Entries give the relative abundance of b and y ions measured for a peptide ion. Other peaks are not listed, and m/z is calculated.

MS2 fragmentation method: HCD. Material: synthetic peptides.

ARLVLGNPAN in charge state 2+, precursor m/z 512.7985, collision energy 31
892.54: 17.0 b9
724.45: 100.0 b7
610.40: 5.0 b6
553.38: 8.0 b5
446.77: 1.0 b9(2+)
440.30: 5.0 b4
411.25: 9.0 b8(2+)
362.73: 14.0 b7(2+)
301.15: 24.0 y3
204.10: 2.0 y2
133.06: 22.0 y1

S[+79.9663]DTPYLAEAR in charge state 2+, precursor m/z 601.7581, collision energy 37
920.48: 2.0 y8
819.44: 100.0 y7
722.38: 72.0 y6
559.32: 66.0 y5
446.24: 49.0 y4
410.22: 11.0 y7(2+)
384.08: 4.0 b3
375.20: 14.0 y3
283.03: 5.0 b2
246.16: 45.0 y2
175.12: 18.0 y1

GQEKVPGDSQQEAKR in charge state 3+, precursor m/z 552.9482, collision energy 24
1115.54: 4.0 y10
1026.49: 2.0 b10
898.43: 3.0 b9
846.44: 2.0 y7
811.39: 13.0 b8
759.41: 3.0 y6
741.86: 1.0 b14(2+)
736.38: 36.0 y13(2+)
696.37: 1.0 b7
671.86: 24.0 y12(2+)
642.30: 3.0 b12(2+)
631.35: 18.0 y5
607.81: 34.0 y11(2+)
577.78: 4.0 b11(2+)
558.28: 100.0 y10(2+)
542.29: 37.0 b5
513.75: 4.0 b10(2+)
509.75: 2.0 y9(2+)
503.29: 13.0 y4
481.24: 3.0 y8(2+)
449.72: 4.0 b9(2+)
443.22: 7.0 b4
423.73: 44.0 y7(2+)
406.20: 2.0 b8(2+)
380.21: 4.0 y6(2+)
374.25: 7.0 y3
316.18: 3.0 y5(2+)
315.13: 9.0 b3
303.21: 2.0 y2
186.09: 22.0 b2
175.12: 5.0 y1

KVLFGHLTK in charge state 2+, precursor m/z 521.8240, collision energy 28
914.55: 51.0 y8
896.54: 11.0 b8
815.48: 100.0 y7
795.49: 12.0 b7
702.39: 33.0 y6
682.40: 7.0 b6
555.32: 16.0 y5
545.34: 2.0 b5
498.30: 5.0 y4
488.32: 4.0 b4
457.78: 5.0 y8(2+)
448.77: 6.0 b8(2+)
408.24: 4.0 y7(2+)
398.25: 3.0 b7(2+)
361.24: 5.0 y3
341.71: 2.0 b6(2+)
341.25: 7.0 b3
248.16: 14.0 y2
228.17: 12.0 b2
147.11: 14.0 y1

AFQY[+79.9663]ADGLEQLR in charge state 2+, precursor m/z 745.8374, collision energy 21
1316.56: 7.0 b11
1272.56: 3.0 y10
1203.47: 5.0 b10
1144.50: 35.0 y9
1075.41: 6.0 b9
946.37: 18.0 b8
901.47: 28.0 y8
833.29: 4.0 b7
830.44: 32.0 y7
776.27: 18.0 b6
715.41: 27.0 y6
710.32: 14.0 y11(2+)
661.24: 19.0 b5
658.39: 6.0 y5
636.78: 100.0 y10(2+)
590.20: 24.0 b4
545.30: 27.0 y4
416.26: 14.0 y3
347.17: 17.0 b3
288.20: 10.0 y2
219.11: 11.0 b2
175.12: 10.0 y1